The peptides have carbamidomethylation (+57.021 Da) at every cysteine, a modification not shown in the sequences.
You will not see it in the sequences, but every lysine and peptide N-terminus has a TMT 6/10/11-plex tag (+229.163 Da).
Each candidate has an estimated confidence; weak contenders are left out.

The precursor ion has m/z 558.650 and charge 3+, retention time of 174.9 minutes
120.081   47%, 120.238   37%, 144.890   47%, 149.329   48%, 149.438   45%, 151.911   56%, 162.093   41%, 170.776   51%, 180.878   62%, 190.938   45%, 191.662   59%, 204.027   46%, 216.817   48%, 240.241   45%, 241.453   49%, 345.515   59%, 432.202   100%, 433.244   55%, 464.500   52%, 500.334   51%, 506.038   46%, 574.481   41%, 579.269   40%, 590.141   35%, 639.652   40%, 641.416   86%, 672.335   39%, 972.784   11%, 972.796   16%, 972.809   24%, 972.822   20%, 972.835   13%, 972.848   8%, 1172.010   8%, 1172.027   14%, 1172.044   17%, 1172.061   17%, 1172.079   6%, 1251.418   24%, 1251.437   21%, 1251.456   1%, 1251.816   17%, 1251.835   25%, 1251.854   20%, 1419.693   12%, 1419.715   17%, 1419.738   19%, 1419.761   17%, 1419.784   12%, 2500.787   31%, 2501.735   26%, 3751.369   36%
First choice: ANLLINNIFPCR
Confidence in the match: 90%
PTMs: only the fixed ones
Share of listed intensity explained: 18%
Backbone bonds with an ion: 3 of 11
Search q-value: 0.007
Taxon: Mytilus galloprovincialis
Neutral mass: 1672.928 Da
Peak identities:
120.081   47% "immonium F", 120.238   37% "?", 144.890   47% "?", 149.329   48% "?", 149.438   45% "?", 151.911   56% "?", 162.093   41% "?", 170.776   51% "?", 180.878   62% "?", 190.938   45% "?", 191.662   59% "?", 204.027   46% "?", 216.817   48% "?", 240.241   45% "?", 241.453   49% "?", 345.515   59% "?", 432.202   100% "y3", 433.244   55% "?", 464.500   52% "?", 500.334   51% "a3", 506.038   46% "?", 574.481   41% "?", 579.269   40% "y4", 590.141   35% "?", 639.652   40% "?", 641.416   86% "b4", 672.335   39% "?", 972.784   11% "?", 972.796   16% "?", 972.809   24% "?", 972.822   20% "?", 972.835   13% "?", 972.848   8% "?", 1172.010   8% "?", 1172.027   14% "?", 1172.044   17% "?", 1172.061   17% "?", 1172.079   6% "?", 1251.418   24% "?", 1251.437   21% "?", 1251.456   1% "?", 1251.816   17% "?", 1251.835   25% "?", 1251.854   20% "?", 1419.693   12% "?", 1419.715   17% "?", 1419.738   19% "?", 1419.761   17% "?", 1419.784   12% "?", 2500.787   31% "?", 2501.735   26% "?", 3751.369   36% "?"

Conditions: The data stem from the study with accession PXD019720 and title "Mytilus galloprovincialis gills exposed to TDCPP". Organism of origin: Mytilus galloprovincialis. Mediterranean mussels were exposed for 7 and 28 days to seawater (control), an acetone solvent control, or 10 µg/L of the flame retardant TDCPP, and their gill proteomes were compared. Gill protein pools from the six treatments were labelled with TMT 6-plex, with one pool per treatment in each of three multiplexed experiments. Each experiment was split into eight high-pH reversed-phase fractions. The sample: run type: fraction series; material: gills; mixed conditions: control, solvent control (acetone) and TDCPP 10 µg/L at 7 and 28 days; extract: high pH reversed-phase peptide fraction; fraction: fraction 8. The protease used was trypsin. Mass spectrometer used: LTQ Orbitrap Elite.